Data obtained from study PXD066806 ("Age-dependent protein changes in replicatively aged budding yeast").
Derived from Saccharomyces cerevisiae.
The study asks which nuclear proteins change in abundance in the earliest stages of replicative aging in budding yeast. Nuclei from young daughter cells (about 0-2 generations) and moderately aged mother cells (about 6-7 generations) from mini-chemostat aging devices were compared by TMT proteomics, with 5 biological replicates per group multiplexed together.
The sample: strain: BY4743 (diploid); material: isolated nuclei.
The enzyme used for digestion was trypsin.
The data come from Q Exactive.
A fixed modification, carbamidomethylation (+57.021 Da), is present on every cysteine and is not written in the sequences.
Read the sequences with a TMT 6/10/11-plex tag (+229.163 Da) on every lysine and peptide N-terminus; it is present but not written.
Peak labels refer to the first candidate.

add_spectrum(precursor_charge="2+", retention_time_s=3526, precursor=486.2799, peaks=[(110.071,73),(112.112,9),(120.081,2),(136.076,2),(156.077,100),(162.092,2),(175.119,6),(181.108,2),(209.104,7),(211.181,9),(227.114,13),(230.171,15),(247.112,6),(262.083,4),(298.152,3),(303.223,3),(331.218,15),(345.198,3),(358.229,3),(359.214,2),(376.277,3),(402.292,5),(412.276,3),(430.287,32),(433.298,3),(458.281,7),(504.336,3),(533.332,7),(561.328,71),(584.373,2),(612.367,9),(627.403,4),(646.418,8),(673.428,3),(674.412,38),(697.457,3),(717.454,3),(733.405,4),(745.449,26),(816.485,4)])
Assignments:
156.077: y1 +H
227.114: y2 +A
298.152: y3 +A
331.218: b1 +T
430.287: b2 +V
561.328: b3 +M
674.412: b4 +I
745.449: b5 +A
816.485: b6 +A
209.104: y2-H2O
412.276: b2-H2O
303.223: a1
402.292: a2
533.332: a3
646.418: a4
717.454: a5
110.071: imm(H)
230.171: intact tag
Interpretation: TVMIAAH (almost certain)
Modifications: only the fixed ones
Molecular formula: C40[13C]4H75N10[15N]O11S
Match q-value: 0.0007
Protein: Phosphoglycerate mutase 1 (GPM1, P00950)
Position in protein: 176-182
Peptide ends: one end was not made by the enzyme